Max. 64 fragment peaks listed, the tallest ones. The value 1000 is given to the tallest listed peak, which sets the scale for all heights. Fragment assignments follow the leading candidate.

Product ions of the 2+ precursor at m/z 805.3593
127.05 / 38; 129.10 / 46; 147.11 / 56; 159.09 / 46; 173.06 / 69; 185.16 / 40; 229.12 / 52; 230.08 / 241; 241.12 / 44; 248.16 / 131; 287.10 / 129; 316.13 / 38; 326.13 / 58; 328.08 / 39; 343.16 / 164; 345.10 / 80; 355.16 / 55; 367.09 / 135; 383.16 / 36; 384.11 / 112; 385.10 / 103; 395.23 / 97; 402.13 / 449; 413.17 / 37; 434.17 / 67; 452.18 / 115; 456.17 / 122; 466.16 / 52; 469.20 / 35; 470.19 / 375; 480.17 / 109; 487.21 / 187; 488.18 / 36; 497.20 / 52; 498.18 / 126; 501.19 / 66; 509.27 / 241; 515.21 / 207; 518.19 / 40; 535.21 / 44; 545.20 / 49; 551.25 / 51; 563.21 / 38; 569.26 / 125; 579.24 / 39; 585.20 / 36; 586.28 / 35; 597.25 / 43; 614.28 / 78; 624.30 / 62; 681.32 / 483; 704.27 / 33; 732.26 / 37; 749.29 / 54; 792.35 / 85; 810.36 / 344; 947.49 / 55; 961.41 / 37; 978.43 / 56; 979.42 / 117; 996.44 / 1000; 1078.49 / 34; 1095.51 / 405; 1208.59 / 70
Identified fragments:
y1+ +K: 147.11
y2+ +T: 248.16
y3+ +F: 395.23
y4+ +N: 509.27
y5+ +D: 624.30
y6+ +G: 681.32
y7+ +E: 810.36
y8+ +W: 996.44
y9+ +V: 1095.51
y10+ +L: 1208.59
b2+ +GD: 173.06
b3+ +N: 287.10
b4+ +D: 402.13
b5+ +L: 515.21
b6+ +V: 614.28
y1-H2O+: 129.10
y7-H2O+: 792.35
y8-H2O+: 978.43
y8-NH3+: 979.42
y9-NH3+: 1078.49
b4-H2O+: 384.11
b4-NH3+: 385.10
b5-H2O+: 497.20
b5-NH3+: 498.18
b6-NH3+: 597.25
a5+: 487.21
a6+: 586.28
internal DL: 229.12
internal DN: 230.08
internal WE: 316.13
internal NDL: 343.16
internal DND: 345.10
internal GDNF: 434.17
internal WEGD: 488.18
imm(W): 159.09
Likeliest peptide: GDNDLVWEGDNFTK - secure, 99%
Theoretical neutral mass: 1608.7056 Da
Error: -1.0 ppm
Bond coverage: 12 of 13
Order not fixed by the main ion series: G1-D2

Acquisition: The sample analysed here came from Prevotella intermedia ATCC 25611 = DSM 20706. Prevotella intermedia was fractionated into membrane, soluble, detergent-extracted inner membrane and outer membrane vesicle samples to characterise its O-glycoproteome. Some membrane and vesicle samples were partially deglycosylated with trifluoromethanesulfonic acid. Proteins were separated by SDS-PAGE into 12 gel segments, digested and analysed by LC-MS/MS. Sample conditions: strain: ATCC 25611. Digestion of the proteins employed trypsin. The peptides were measured on Orbitrap Fusion Lumos.